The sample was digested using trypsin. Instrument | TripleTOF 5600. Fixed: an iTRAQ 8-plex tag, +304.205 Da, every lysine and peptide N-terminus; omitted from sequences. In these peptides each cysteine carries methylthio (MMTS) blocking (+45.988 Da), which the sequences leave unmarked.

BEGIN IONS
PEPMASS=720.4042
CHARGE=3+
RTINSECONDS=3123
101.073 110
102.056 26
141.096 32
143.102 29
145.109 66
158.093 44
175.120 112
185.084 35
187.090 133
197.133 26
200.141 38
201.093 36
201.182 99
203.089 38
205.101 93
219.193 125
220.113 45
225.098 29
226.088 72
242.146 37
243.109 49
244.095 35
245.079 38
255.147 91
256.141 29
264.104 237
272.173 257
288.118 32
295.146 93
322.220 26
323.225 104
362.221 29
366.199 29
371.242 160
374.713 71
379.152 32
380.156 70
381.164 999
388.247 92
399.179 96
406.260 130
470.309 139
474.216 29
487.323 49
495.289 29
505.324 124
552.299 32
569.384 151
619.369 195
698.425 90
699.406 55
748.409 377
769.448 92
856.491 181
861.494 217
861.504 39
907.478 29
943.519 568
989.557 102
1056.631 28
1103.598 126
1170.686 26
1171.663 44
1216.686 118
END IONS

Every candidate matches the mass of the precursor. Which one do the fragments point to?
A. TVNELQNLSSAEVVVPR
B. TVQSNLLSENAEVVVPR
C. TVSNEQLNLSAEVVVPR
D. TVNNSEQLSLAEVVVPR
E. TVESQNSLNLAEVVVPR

Answer: A, TVNELQNLSSAEVVVPR. Matched b and y ions by option: 17 for A, 9 for B, 10 for C, 10 for D and 9 for E.

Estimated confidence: confident
Assignments: y(9) at 943.519 | b(4) at 748.409 | y(2) at 272.173 | b(5) at 861.494 | b(3) at 619.369 | y(8) at 856.491 | y(3) at 371.242 | y(5) at 569.384 | y(4) at 470.309 | b(1) at 406.260 | b(7) at 1103.598 | b(2) at 505.324 | b(8) at 1216.686 | y(1) at 175.120 | b(6) at 989.557 | y(7) at 769.448 | y(2)-NH3 at 255.147 | y(6) at 698.425 | b(2)-H2O at 487.323 | int. QN at 243.109 | y(1)-NH3 at 158.093 | int. SAE at 288.118 | y(15)+++ at 552.299 | Imm-E at 102.056